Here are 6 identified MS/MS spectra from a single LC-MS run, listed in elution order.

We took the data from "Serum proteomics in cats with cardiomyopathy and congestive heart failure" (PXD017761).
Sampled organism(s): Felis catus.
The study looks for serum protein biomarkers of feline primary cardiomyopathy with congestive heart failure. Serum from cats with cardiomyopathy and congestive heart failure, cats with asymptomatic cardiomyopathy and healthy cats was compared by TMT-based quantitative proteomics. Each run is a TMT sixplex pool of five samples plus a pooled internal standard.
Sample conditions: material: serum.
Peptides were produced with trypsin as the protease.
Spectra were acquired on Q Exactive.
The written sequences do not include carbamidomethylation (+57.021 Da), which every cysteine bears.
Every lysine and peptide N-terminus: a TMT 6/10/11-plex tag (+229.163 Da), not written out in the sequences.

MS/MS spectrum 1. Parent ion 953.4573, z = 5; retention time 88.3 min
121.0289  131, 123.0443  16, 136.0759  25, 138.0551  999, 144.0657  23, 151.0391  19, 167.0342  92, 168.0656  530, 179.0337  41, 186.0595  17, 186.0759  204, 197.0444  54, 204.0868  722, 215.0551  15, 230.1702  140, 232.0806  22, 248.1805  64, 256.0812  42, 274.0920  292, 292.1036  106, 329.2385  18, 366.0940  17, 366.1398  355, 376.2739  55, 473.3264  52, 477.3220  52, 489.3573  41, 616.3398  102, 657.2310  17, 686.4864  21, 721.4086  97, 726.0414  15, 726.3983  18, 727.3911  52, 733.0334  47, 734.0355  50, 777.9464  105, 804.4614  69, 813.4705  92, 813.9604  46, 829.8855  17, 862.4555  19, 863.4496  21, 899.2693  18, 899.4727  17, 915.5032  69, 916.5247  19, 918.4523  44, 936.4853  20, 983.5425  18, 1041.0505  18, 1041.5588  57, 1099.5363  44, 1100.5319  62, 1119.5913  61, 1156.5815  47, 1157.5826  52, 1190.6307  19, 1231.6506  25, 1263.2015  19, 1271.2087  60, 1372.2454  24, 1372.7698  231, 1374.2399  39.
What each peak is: 138.0551: HexNAc fragment; 144.0657: HexNAc fragment; 168.0656: HexNAc-2H2O; 186.0759: HexNAc-H2O; 204.0868: HexNAc; 230.1702: cleaved tag; 274.0920: NeuAc-H2O; 292.1036: NeuAc; 366.1398: HexHexNAc; 376.2739: y1+; 477.3220: y2+; 616.3398: b6++; 657.2310: HexHexNAcNeuAc; 686.4864: b2+; 721.4086: b8++; 727.3911: y11-NH3++; 777.9464: b9++; 804.4614: b10-H2O++; 813.4705: b10++; 915.5032: Y1+++; 916.5247: y6+; 1231.6506: b6+; 1271.2087: Y0++; 1372.7698: Y1++
Best match: KVCPQCPLLAPLNDTK with an N-glycan of about 2222 Da, composition not settled
Certainty: fairly high
Observed mass: 4762.250 Da

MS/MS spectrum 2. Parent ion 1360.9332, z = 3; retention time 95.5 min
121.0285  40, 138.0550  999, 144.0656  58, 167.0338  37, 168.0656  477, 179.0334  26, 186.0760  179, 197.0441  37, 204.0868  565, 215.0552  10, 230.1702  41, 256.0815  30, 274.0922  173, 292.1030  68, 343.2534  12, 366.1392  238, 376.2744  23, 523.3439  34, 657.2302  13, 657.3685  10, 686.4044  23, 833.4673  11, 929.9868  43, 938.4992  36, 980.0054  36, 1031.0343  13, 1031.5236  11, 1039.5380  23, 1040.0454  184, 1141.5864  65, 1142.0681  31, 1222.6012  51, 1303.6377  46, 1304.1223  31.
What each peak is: 138.0550: HexNAc fragment; 144.0656: HexNAc fragment; 168.0656: HexNAc-2H2O; 186.0760: HexNAc-H2O; 204.0868: HexNAc; 230.1702: cleaved tag; 274.0922: NeuAc-H2O; 292.1030: NeuAc; 343.2534: b1+; 366.1392: HexHexNAc; 376.2744: y1+; 523.3439: y2+; 657.2302: HexHexNAcNeuAc; 657.3685: b4+; 686.4044: y3+; 833.4673: y4+; 938.4992: Y0++; 1040.0454: Y1++; 1141.5864: Y2++; 1222.6012: Y3++; 1303.6377: Y4++
Best match: LNAENN[Glycan:HexNAc4Hex5NeuAc2]GTFYFK
Certainty: fairly high
Backbone bonds with an ion: 6 of 11; Observed mass: 4079.778 Da; Stretches of unproven order: N2-E4, N5-T8

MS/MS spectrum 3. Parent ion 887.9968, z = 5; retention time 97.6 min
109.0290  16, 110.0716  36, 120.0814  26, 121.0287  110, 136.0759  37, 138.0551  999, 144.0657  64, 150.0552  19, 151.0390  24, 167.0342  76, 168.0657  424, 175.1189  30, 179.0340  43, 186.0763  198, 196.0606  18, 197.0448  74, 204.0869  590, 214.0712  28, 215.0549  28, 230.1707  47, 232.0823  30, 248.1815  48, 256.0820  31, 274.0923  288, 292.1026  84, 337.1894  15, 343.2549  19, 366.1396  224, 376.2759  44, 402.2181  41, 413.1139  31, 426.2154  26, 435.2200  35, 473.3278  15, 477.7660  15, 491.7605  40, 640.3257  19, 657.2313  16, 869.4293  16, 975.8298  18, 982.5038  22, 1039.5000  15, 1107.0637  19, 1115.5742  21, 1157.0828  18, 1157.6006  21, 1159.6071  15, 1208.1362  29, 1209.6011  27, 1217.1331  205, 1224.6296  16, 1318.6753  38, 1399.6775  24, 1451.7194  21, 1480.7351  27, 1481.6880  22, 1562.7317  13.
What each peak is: 110.0716: H immonium; 120.0814: F immonium; 138.0551: HexNAc fragment; 144.0657: HexNAc fragment; 168.0657: HexNAc-2H2O; 175.1189: y1+; 186.0763: HexNAc-H2O; 204.0869: HexNAc; 230.1707: cleaved tag; 274.0923: NeuAc-H2O; 292.1026: NeuAc; 366.1396: HexHexNAc; 402.2181: b2+; 426.2154: b6-H2O++; 435.2200: b6++; 491.7605: b7++; 640.3257: b4+; 657.2313: HexHexNAcNeuAc; 869.4293: b6+; 982.5038: b7+; 1115.5742: Y0++; 1217.1331: Y1++; 1224.6296: b9+; 1318.6753: Y2++; 1399.6775: Y3++
Best match: GDTHTQILEGLGFN[Glycan:HexNAc4Hex5NeuAc2]LTER at M+1
Certainty: fairly high
Backbone bonds with an ion: 6 of 17; Observed mass: 4434.948 Da (M+1 peak); Stretches of unproven order: G1-D2, T3-H4, T5-Q6, L8-E9, G10-E17

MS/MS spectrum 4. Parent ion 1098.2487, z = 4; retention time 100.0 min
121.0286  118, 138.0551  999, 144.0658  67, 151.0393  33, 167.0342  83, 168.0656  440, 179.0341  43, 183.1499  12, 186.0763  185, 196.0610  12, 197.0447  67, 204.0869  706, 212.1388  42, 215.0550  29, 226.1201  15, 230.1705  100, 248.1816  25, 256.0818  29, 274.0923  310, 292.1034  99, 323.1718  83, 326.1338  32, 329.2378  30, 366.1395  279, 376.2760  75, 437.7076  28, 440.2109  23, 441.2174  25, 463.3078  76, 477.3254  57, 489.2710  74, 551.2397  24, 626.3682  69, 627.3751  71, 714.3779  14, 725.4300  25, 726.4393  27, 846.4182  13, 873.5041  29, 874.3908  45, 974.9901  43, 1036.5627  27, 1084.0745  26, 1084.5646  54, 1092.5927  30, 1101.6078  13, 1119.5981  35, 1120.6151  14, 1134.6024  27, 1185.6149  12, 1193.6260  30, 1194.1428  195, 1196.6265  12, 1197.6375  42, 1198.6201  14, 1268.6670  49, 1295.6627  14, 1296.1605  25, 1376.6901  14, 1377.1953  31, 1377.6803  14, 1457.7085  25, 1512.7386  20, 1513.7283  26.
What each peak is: 138.0551: HexNAc fragment; 144.0658: HexNAc fragment; 168.0656: HexNAc-2H2O; 186.0763: HexNAc-H2O; 204.0869: HexNAc; 226.1201: PQ internal; 230.1705: cleaved tag; 274.0923: NeuAc-H2O; 292.1034: NeuAc; 329.2378: b1+; 366.1395: HexHexNAc; 376.2760: y1+; 477.3254: y2+; 489.2710: b2+; 714.3779: b4+; 1084.5646: b7+; 1092.5927: Y0++; 1194.1428: Y1++; 1197.6375: b8+; 1268.6670: b9+; 1295.6627: Y2++; 1296.1605: Y2++ 13C; 1376.6901: Y3++; 1377.1953: Y3++ 13C; 1457.7085: Y4++
Best match: VCPQCPLLAPLN[Glycan:HexNAc4Hex5NeuAc2]DTK at M+1
Certainty: fairly high
Backbone bonds with an ion: 8 of 14; Observed mass: 4388.966 Da (M+1 peak); Stretches of unproven order: P3-Q4, C5-L7, P10-D13

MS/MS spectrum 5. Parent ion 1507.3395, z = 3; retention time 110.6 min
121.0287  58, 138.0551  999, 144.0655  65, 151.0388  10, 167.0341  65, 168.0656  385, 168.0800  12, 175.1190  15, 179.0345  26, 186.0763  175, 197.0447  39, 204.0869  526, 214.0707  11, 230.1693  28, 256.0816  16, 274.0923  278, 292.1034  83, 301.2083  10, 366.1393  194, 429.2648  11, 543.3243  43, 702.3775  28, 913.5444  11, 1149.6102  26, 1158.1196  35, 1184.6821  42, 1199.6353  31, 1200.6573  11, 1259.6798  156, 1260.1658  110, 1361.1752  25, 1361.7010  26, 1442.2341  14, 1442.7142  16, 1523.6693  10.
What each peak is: 138.0551: HexNAc fragment; 144.0655: HexNAc fragment; 168.0656: HexNAc-2H2O; 175.1190: y1+; 186.0763: HexNAc-H2O; 204.0869: HexNAc; 230.1693: cleaved tag; 274.0923: NeuAc-H2O; 292.1034: NeuAc; 301.2083: b1+; 366.1393: HexHexNAc; 429.2648: b3+; 543.3243: y5+; 702.3775: b5+; 913.5444: y9+; 1158.1196: Y0++; 1184.6821: y12+; 1259.6798: Y1++; 1442.2341: Y3++; 1442.7142: b13-NH3+
Best match: AGALCLSN[Glycan:HexNAc4Hex5NeuAc2]DTGLGLSLPASLR
Certainty: fairly high
Backbone bonds with an ion: 7 of 20; Observed mass: 4518.997 Da; Stretches of unproven order: G2-A3, L4-C5, L6-D9, T10-L12, G13-L16, P17-L20

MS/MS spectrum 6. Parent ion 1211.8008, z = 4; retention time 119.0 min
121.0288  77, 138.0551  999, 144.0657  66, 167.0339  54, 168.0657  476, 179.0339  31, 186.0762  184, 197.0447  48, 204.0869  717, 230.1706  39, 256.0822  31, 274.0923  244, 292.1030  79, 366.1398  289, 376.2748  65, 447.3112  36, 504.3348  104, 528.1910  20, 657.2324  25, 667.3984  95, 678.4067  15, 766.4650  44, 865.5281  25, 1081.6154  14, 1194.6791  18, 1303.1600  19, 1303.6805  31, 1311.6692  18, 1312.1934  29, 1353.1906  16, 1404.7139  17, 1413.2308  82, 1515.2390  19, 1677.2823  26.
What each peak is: 138.0551: HexNAc fragment; 144.0657: HexNAc fragment; 168.0657: HexNAc-2H2O; 186.0762: HexNAc-H2O; 204.0869: HexNAc; 230.1706: cleaved tag; 274.0923: NeuAc-H2O; 292.1030: NeuAc; 366.1398: HexHexNAc; 376.2748: y1+; 447.3112: y2+; 504.3348: y3+; 528.1910: Hex2HexNAc; 657.2324: HexHexNAcNeuAc; 667.3984: y4+; 678.4067: b4+; 766.4650: y5+; 865.5281: y6+; 1081.6154: y8+; 1194.6791: y9+; 1311.6692: Y0++; 1413.2308: Y1++
Best match: SITFNETYQDISEVVYGAK, glycosylated (about 2222 Da of glycan, composition uncertain)
Certainty: fairly high
Observed mass: 4843.174 Da